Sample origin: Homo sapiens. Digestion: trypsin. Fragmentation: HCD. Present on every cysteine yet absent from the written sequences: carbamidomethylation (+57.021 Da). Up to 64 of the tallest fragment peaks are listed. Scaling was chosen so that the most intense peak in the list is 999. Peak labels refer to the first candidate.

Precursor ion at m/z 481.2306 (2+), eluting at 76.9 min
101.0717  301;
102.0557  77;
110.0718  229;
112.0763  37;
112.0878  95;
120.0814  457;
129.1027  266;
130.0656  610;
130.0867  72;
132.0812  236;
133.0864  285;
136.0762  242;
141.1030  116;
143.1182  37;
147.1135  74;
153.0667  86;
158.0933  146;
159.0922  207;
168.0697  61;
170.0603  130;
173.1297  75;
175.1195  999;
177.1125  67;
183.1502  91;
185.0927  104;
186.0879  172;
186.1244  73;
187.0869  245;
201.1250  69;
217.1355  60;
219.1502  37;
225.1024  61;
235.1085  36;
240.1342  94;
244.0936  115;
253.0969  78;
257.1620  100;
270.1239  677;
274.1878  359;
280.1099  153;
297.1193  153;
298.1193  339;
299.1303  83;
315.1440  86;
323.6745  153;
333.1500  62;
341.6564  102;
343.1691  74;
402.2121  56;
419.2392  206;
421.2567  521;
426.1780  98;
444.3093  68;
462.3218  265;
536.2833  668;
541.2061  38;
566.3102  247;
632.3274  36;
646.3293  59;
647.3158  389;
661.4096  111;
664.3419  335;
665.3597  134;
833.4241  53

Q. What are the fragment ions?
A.
175.12 → y1 +R
274.19 → y2 +V
421.26 → y3 +F
536.28 → y4 +D
664.34 → y5 +Q
298.12 → b2 +[-17.0265]-QW
426.18 → b3 +Q
541.21 → b4 +D
158.09 → y1-17
257.16 → y2-17
646.33 → y5-18
647.32 → y5-17
280.11 → b2-18
270.12 → a2
244.09 → internal QD
315.14 → internal WQ
101.07 → imm. Q
112.09 → imm. R-17
120.08 → imm. F
159.09 → imm. W

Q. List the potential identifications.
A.
1) [-17.0265]-QWQDFVR (99%)

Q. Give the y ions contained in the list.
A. y1, y2, y3, y4 and y5.

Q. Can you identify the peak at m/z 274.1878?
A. m/z 274.1878, ion y2, the last 2 residues (VR), charge 1+.